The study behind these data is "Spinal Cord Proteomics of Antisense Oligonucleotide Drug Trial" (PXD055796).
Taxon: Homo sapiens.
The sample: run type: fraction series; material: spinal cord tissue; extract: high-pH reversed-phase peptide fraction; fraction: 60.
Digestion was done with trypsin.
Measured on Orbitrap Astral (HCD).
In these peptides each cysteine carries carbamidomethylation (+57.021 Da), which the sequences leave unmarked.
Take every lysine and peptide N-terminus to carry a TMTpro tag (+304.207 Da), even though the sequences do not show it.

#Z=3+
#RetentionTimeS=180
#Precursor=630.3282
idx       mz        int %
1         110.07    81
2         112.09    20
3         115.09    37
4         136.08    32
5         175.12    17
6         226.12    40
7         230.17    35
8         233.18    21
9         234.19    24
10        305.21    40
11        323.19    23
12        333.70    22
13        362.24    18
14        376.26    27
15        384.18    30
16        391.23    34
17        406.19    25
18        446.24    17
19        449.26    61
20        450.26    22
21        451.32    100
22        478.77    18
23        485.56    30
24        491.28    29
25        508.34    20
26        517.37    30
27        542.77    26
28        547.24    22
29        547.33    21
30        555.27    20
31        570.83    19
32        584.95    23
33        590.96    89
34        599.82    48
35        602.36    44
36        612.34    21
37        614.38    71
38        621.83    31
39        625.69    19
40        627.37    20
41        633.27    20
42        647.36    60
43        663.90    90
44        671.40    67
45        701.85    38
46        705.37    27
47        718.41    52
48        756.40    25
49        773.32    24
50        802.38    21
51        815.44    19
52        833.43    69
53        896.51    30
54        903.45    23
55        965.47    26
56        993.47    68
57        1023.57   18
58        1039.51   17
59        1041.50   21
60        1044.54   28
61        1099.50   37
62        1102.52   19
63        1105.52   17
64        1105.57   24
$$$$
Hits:
* GEVGADCPQGYK 99%
Mods: only the fixed ones
Molecular formula: C69[13C]14H131N17[15N]4O26S
Mass error: -1.0 ppm
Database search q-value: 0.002
Taxon: Homo sapiens
Residues whose order the peaks leave open: V3-G4, P8-Q9
Ions assigned:
m/z 451.32: y1
m/z 614.38: y2
m/z 671.40: y3
m/z 896.51: y5
m/z 362.24: b1
m/z 491.28: b2
m/z 647.36: b4
m/z 718.41: b5
m/z 833.43: b6
m/z 993.47: b7
m/z 1039.51: y6-NH3
m/z 815.44: b6-H2O
m/z 965.47: a7
m/z 136.08: Y immonium
m/z 305.21: intact tag